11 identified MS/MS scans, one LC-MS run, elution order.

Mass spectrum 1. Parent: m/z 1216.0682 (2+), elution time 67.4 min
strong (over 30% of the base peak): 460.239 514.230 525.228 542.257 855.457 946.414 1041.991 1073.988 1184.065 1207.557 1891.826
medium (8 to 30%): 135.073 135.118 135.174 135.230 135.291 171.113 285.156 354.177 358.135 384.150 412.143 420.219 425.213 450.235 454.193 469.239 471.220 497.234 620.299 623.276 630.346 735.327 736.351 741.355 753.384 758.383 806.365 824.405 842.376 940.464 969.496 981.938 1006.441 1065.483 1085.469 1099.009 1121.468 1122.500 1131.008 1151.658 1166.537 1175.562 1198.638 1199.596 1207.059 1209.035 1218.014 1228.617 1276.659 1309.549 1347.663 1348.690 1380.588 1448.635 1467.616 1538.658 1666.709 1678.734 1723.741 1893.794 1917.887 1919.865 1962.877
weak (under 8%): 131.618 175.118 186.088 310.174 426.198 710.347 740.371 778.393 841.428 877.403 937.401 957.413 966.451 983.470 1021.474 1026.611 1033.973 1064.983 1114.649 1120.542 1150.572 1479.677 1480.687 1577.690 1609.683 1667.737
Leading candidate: VANPSGNLTETYVQDRGDGM(ox)YK - almost certain
Modifications: oxidation on M20; Calculated mass: 2430.1122 Da; Error: +4.0 ppm; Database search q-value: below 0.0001; From protein: Filamin-A (FLNA, P21333); Species: Homo sapiens
Fragment assignments: b2 171.113 | b3 285.156 | y2 310.174 | y4-64 450.235 | b5 469.239 | y4 514.230 | b7-17 623.276 | b8-17 736.351 | b8 753.384 | y7 842.376 | y8 957.413 | b10-17 966.451 | y17^2 981.938 | b10 983.470 | y19-64^2 1041.991 | y19-18^2 1064.983 | y19-17^2 1065.483 | y19^2 1073.988 | y9 1085.469 | y20-64^2 1099.009 | y10-64 1120.542 | y20-17^2 1122.500 | y20^2 1131.008 | y21^2 1166.537 | prec-64^2 1184.065 | prec-18^2 1207.059 | prec-17^2 1207.557 | y12 1448.635 | y13 1577.690 | y14 1678.734 | b18 1917.887 | y17 1962.877

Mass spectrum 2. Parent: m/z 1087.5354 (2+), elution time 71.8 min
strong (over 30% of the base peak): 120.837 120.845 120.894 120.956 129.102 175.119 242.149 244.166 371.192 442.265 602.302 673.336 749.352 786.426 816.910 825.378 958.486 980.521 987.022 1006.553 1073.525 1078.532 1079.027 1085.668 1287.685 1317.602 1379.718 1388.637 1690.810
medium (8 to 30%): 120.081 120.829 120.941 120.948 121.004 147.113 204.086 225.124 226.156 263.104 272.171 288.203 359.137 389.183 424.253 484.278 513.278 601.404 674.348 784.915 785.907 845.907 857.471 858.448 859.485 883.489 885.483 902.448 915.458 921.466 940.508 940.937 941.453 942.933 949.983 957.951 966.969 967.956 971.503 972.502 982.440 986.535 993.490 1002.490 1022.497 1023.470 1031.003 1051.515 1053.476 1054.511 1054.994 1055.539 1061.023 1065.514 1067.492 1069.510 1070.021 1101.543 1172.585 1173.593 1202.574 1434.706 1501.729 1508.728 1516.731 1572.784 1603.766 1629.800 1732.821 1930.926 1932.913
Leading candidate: LQELSSKADEASELAC(cam)PTPK - almost certain
Modifications: carbamidomethylation on C16; Calculated mass: 2173.0573 Da; Error: -0.5 ppm; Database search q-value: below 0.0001; From protein: Fatty acid synthase (FASN, P49327); Species: Homo sapiens
Fragment assignments: y1-18 129.102 | y1 147.113 | b2-17 225.124 | y2-18 226.156 | b2 242.149 | y2 244.166 | C(cam)PT internal 359.137 | b3 371.192 | y4-18 424.253 | y4 442.265 | b4 484.278 | y5 602.302 | y6 673.336 | b7 786.426 | y16^2 845.907 | b8 857.471 | y17^2 902.448 | y8 915.458 | y18-18^2 957.951 | y18^2 966.969 | b9 972.502 | y9 1002.490 | y19-17^2 1022.497 | y19^2 1031.003 | y10-18 1055.539 | y10 1073.525 | prec-18^2 1078.532 | prec-17^2 1079.027 | b10 1101.543 | b11 1172.585 | b11 13C 1173.593 | y11 1202.574 | y12 1317.602 | b13 1388.637 | b14 1501.729 | y14 1516.731 | b15 1572.784 | y15 1603.766 | y16 1690.810 | b16 1732.821 | b18 1930.926 | y18 1932.913

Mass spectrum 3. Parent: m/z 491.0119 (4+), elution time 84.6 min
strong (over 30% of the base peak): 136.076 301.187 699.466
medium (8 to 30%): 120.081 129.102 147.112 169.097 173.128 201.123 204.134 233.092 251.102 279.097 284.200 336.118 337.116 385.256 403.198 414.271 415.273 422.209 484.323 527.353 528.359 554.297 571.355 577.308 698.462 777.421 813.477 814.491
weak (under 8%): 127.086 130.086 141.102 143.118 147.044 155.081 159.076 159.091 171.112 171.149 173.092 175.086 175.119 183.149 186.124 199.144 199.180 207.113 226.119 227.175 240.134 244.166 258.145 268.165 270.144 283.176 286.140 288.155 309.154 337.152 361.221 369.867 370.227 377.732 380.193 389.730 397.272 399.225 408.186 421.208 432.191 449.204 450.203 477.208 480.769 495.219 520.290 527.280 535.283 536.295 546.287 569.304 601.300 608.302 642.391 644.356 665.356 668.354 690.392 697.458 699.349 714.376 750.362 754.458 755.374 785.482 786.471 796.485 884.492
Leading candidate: DIHELFVPENKLDHVR - highly likely
Modifications: none; Calculated mass: 1960.0167 Da; Error: +0.9 ppm; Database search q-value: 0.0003; From protein: Bifunctional 3'-phosphoadenosine 5'-phosphosulfate synthase 2 (PAPSS2, O95340); Species: Homo sapiens
Fragment assignments: imm. F 120.081 | y1 175.119 | a2 201.123 | y9^3 369.867 | b4-18 477.208 | b4 495.219 | y9^2 554.297 | b5 608.302 | y11-18^2 668.354 | b6 755.374

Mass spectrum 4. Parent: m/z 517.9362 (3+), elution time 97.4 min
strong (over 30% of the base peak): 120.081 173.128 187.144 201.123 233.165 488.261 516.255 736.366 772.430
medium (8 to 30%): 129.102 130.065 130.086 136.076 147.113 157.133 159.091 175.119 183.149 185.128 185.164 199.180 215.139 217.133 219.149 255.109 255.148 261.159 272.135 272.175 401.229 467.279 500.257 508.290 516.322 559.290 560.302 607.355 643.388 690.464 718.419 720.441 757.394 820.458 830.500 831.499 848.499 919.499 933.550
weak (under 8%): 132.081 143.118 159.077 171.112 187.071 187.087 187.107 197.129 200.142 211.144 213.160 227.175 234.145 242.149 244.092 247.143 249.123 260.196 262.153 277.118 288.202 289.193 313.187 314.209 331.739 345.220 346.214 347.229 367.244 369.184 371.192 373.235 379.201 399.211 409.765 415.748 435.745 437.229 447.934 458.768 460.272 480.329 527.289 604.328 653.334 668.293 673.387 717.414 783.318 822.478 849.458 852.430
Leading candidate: FVSTPFHEIM(ox)SLK - highly likely
Modifications: oxidation on M10; Calculated mass: 1550.7803 Da; Error: +4.2 ppm; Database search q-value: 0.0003; From protein: Mitotic checkpoint serine/threonine-protein kinase BUB1 beta (BUB1B, O60566); Species: Homo sapiens
Fragment assignments: imm. F 120.081 | y1-18 129.102 | y1-17 130.086 | y1 147.113 | a2 219.149 | b2 247.143 | y2 260.196 | y3 347.229 | y7^2 437.229 | y9-64^2 527.289 | y9^2 559.290 | y5 607.355 | y11^2 653.334
Probably mixed in: ALQIVYGIR, charge 2, m/z 516.81; its peaks: y1 175.119 | b2 185.128 | y2 288.202 | b3 313.187 | y4 508.290 | y6 720.441 | y7 848.499

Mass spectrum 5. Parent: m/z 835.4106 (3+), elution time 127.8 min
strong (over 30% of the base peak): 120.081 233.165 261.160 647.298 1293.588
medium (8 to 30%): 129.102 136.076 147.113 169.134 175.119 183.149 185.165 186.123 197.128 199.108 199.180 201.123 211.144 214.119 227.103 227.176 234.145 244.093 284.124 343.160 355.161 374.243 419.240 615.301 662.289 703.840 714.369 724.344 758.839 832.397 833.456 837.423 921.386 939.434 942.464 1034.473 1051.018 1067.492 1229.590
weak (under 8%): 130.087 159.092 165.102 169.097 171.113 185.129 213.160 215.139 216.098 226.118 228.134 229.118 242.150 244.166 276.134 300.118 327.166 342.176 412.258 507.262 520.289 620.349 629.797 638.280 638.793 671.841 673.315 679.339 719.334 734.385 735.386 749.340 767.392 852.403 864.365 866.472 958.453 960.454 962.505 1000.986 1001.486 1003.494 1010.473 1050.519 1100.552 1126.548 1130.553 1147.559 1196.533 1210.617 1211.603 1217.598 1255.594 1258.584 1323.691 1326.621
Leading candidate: KPSVPETEADGFVLLGDTTDEQR - highly likely
Modifications: none; Calculated mass: 2503.2078 Da; Error: +0.9 ppm; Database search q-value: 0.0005; From protein: UBAP1-MVB12-associated (UMA)-domain containing protein 1 (UMAD1, C9J7I0); Species: Homo sapiens
Fragment assignments: imm. F 120.081 | y1 175.119 | b4 412.258 | y11-17^2 615.301 | b6-18 620.349 | b12^2 629.797 | b13^2 679.339 | y6 749.340 | y7 864.365 | y8 921.386 | y9 1034.473 | y10 1147.559 | y11-17 1229.590 | b12 1258.584
Probably mixed in: LGAPLSGLQGLPEC(cam)TR, charge 2, m/z 834.95; its peaks: b2 171.113 | b3 242.150 | y5 662.289 | y7 832.397 | y8 960.454 | y10 1130.553 | y11 1217.598

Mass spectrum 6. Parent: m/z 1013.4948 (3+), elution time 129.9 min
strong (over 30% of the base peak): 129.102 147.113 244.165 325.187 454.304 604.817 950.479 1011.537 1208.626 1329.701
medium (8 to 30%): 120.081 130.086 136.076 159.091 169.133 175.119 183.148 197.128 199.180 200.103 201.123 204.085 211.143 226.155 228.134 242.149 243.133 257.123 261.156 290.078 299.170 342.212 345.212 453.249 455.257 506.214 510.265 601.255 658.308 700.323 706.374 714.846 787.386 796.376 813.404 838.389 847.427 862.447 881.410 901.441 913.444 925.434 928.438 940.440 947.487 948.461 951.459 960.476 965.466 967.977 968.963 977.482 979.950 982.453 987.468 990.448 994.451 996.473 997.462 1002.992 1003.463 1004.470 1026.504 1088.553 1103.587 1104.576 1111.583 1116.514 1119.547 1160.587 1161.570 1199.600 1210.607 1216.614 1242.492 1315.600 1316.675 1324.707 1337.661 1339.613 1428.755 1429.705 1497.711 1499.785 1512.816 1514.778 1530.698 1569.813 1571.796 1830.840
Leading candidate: FEKPENEIEAQLIC(cam)EPPINGSSTPNPK - almost certain
Modifications: carbamidomethylation on C14; Calculated mass: 3037.4703 Da; Error: -2.5 ppm; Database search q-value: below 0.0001; From protein: Protein NEDD1 (NEDD1, Q8NHV4); Species: Homo sapiens
Fragment assignments: imm. F 120.081 | y1-18 129.102 | y1-17 130.086 | y1 147.113 | y2-18 226.155 | y4^2 228.134 | y2 244.165 | PIN internal 325.187 | y4 455.257 | y12^2 604.817 | b11^2 658.308 | b12^2 714.846 | y8 787.386 | y16^2 862.447 | y9 901.441 | b8 987.468 | b17-17^2 1004.470 | y19^2 1026.504 | y11 1111.583 | b9 1116.514 | y12 1208.626 | b11 1315.600 | y13 1337.661 | y14 1497.711 | b15 1830.840

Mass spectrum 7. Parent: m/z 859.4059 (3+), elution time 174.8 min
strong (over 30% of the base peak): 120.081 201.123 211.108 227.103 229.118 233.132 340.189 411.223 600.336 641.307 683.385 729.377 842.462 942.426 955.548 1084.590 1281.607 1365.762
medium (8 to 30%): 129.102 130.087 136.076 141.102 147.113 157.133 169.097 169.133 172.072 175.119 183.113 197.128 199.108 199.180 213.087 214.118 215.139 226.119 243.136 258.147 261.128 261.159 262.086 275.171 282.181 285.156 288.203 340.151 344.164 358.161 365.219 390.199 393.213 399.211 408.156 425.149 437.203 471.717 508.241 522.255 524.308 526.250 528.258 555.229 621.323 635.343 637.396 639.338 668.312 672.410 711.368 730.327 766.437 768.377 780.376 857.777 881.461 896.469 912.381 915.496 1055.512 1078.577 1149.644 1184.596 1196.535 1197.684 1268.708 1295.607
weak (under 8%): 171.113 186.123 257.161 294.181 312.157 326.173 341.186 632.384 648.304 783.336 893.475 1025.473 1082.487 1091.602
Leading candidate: M(ox)IM(ox)FLDELGNVPELPDTTEHSR - almost certain
Modifications: oxidation on M1 and oxidation on M3; Calculated mass: 2575.1934 Da; Error: +0.9 ppm; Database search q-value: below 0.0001; From protein: Ras GTPase-activating protein 1 (RASA1, P20936); Species: Homo sapiens
Fragment assignments: imm. F 120.081 | y1 175.119 | b2-64 197.128 | a2 233.132 | b2 261.128 | LGN internal 285.156 | VPE internal 326.173 | LDE-18 internal 340.151 | PEL internal 340.189 | b3-64 344.164 | LDE internal 358.161 | y3 399.211 | b3 408.156 | y8^2 471.717 | y4 528.258 | b4 555.229 | y11^2 641.307 | b5 668.312 | b6 783.336 | b7 912.381 | y8 942.426 | b8 1025.473 | y9 1055.512 | b9 1082.487 | b10 1196.535 | y11 1281.607 | b11 1295.607

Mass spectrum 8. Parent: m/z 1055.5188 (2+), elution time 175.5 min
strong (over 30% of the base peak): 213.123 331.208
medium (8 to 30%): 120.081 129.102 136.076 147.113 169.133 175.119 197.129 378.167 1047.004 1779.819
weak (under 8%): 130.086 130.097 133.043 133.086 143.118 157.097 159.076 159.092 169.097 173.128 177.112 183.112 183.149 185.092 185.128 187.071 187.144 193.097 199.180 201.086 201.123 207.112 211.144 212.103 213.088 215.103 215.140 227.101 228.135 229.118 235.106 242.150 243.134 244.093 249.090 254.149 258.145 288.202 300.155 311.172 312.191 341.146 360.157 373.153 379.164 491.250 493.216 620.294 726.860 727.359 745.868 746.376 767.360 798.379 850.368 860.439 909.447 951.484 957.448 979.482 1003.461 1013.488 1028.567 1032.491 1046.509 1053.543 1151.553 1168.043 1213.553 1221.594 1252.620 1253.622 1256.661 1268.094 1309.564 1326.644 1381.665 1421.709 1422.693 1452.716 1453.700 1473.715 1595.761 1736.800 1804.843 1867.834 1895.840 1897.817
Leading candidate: (ac)-ATYLEFIQQNEERDGVR - highly likely
Modifications: acetylation on the N-terminus; Calculated mass: 2109.0127 Da; Error: +4.9 ppm; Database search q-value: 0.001; From protein: Protein transport protein Sec23B (SEC23B, Q15437); Species: Homo sapiens
Fragment assignments: imm. F 120.081 | imm. Y 136.076 | y1 175.119 | b2 215.103 | y3 331.208 | b3-18 360.157 | b3 378.167 | b4 491.250 | b5 620.294 | y12^2 745.868 | y12^2 13C 746.376 | b6 767.360 | prec-18^2 1046.509 | prec-17^2 1047.004 | y10-17 1213.553 | y11-17 1326.644 | y12-17 1473.715 | b14 1779.819

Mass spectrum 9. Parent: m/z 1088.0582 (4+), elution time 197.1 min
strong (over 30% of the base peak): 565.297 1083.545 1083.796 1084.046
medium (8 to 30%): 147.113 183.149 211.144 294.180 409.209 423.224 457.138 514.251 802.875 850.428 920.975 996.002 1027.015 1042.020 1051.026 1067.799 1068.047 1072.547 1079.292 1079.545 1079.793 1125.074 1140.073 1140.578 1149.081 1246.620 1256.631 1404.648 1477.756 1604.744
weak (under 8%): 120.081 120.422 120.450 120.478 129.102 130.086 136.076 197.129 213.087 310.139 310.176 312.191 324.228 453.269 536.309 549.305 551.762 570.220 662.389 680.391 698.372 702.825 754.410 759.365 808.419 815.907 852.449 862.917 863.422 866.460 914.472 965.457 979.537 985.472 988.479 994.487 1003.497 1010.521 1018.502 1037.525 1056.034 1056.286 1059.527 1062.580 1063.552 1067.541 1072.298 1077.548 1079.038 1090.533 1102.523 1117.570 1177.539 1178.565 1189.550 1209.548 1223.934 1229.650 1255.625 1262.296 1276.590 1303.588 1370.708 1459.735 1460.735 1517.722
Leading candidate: EPILNIHDLTQIHSDM(ox)NLPVPDPILLTNSHDGLDGPTYK - highly likely
Modifications: oxidation on M16; Calculated mass: 4348.1686 Da; Error: +8.1 ppm; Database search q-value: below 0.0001; From protein: Proteasome activator complex subunit 3 (PSME3, P61289); Species: Homo sapiens
Fragment assignments: y1-18 129.102 | y1-17 130.086 | imm. Y 136.076 | y1 147.113 | PI-28 internal 183.149 | PV internal 197.129 | PI internal 211.144 | PD internal 213.087 | PVP internal 294.180 | PDP internal 310.139 | y2 310.176 | a3 312.191 | PIL internal 324.228 | PVPD internal 409.209 | PDPI internal 423.224 | b4 453.269 | PDPIL internal 536.309 | b5-18 549.305 | y10^2 551.762 | y5 565.297 | b6-18 662.389 | b6 680.391 | y13^2 702.825 | y14^2 759.365 | y15^2 815.907 | y8 850.428 | b8-18 914.472 | y17^2 920.975 | y9 965.457 | b17-18^2 985.472 | b17^2 994.487 | y19-17^2 1018.502 | y19^2 1027.015 | b18-18^2 1042.020 | b18^2 1051.026 | y20-18^2 1067.541 | y20-17^2 1068.047 | prec-18^4 1083.545 | prec-17^4 1083.796 | prec-17^4 13C 1084.046 | b19-18^2 1090.533 | y10 1102.523 | y21^2 1125.074 | b20-18^2 1140.073 | b20-17^2 1140.578 | b20^2 1149.081 | y11 1189.550 | b22-17^2 1246.620 | b34^3 1262.296 | y12 1303.588 | y13 1404.648 | y14 1517.722

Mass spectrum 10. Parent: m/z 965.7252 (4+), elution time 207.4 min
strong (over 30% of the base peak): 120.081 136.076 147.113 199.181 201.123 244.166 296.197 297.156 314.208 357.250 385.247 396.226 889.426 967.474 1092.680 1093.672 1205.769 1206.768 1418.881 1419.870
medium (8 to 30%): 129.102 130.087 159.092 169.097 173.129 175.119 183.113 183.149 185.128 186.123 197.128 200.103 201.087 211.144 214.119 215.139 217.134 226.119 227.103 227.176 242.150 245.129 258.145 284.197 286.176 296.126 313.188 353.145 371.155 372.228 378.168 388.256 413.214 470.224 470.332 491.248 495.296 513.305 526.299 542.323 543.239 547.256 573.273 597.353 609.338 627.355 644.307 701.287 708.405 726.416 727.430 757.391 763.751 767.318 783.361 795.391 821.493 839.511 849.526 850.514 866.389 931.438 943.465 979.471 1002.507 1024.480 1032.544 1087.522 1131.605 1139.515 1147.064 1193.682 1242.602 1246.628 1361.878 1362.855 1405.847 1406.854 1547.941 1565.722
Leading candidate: IISLDPSDC(cam)LQPLSM(ox)QALPAQPESLC(cam)IVEM(ox)GGTEK - highly likely
Modifications: carbamidomethylation on C9, oxidation on M15, carbamidomethylation on C26 and oxidation on M30; Calculated mass: 3858.8400 Da; Error: +8.2 ppm; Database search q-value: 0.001; From protein: Splicing factor 3B subunit 3 (SF3B3, Q15393); Species: Homo sapiens
Fragment assignments: y1-18 129.102 | y1-17 130.087 | y1 147.113 | a2 199.181 | b2 227.176 | y2-18 258.145 | b3-18 296.197 | PAQ internal 297.156 | QAL internal 313.188 | b3 314.208 | y5 491.248 | b5 542.323 | PLSM(ox)Q internal 573.273 | PLSM(ox)QA internal 644.307 | b7-18 708.405 | b7 726.416 | y7 767.318 | y14^2 783.361 | y8 866.389 | y17^2 931.438 | y9 979.471 | y20^2 1087.522 | y10 1139.515 | b11 1242.602 | y14 1565.722

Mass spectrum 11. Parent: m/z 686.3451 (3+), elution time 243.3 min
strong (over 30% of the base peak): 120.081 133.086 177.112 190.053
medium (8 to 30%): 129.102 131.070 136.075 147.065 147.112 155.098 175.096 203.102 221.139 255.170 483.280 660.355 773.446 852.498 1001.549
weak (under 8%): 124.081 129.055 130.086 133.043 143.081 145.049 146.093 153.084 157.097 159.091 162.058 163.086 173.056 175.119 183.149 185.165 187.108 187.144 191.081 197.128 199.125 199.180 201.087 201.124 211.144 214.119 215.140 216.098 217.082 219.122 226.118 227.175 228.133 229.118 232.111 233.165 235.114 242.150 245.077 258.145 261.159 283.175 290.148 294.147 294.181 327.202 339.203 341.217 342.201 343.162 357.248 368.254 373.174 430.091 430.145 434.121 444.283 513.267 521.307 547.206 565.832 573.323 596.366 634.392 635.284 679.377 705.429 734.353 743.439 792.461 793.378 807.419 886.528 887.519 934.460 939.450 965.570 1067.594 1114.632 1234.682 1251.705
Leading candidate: (ac)-M(ox)EDLC(cam)VANTLFALNLFK - almost certain
Modifications: acetylation on the N-terminus, oxidation on M1 and carbamidomethylation on C5; Calculated mass: 2056.0009 Da; Error: +6.1 ppm; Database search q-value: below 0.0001; From protein: Plasminogen activator inhibitor 2 (SERPINB2, P05120); Species: Homo sapiens
Fragment assignments: imm. F 120.081 | y1-18 129.102 | y1-17 130.086 | imm. C(cam) 133.043 | y1 147.112 | a1 162.058 | b1 190.053 | y4^2 261.159 | y2 294.181 | LNL internal 341.217 | b3 434.121 | y4 521.307 | b4 547.206 | y5 634.392 | y6 705.429 | y7 852.498 | y8 965.570 | y11-17 1234.682 | y11 1251.705

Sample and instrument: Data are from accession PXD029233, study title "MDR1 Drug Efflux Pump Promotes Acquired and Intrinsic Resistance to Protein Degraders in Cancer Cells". The sample derives from Homo sapiens. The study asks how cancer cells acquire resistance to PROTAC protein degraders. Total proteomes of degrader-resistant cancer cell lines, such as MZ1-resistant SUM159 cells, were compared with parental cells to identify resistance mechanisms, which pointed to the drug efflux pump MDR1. Experimental condition: strain: SUM159; material: cancer cells; resistance: MZ1-resistant; extract: total proteome. Enzymatic digestion was performed using trypsin. Fragmentation: HCD.